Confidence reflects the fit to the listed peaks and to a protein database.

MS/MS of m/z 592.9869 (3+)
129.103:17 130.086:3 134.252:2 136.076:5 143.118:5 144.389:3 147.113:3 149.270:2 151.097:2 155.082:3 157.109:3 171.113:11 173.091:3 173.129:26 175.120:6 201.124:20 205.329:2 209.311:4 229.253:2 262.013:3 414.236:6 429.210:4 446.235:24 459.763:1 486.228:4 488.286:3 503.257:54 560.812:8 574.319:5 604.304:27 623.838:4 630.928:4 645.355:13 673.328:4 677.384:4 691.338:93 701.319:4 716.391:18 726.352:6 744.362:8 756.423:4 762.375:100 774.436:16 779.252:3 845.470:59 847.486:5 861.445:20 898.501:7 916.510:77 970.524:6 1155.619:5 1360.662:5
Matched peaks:
mz,ion
143.118,int. VA-CO
155.082,int. GP
157.109,y1-H2O
171.113,int. VA
173.091,int. TA
173.129,a2
175.120,y1
201.124,b2
414.236,b9-H2O²⁺
429.210,y4-NH3
446.235,y4
486.228,y5-NH3
503.257,y5
604.304,y6
673.328,y7-H2O
691.338,y7
744.362,y8-H2O
756.423,b8-H2O
762.375,y8
774.436,b8
845.470,b9
861.445,y9
898.501,b10-H2O
916.510,b10
1360.662,y15-NH3
Candidate: TVAKTTTAAAVASTGPSSR
Estimated confidence: very high
Modified residues: none
Chemical formula: C73H129N23O28
Error: +0.6 ppm
Bonds covered: 10 of 18
Protein's organism: Homo sapiens

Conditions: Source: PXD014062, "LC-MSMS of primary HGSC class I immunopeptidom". Organism of origin: Homo sapiens. Conditions of this sample: material: ovarian tumor tissue; clinical group: high-grade serous ovarian carcinoma; extract: MHC class I immunoprecipitated peptides (W6/32). The experiment did not involve protease digestion of the sample. Recorded on Q Exactive HF.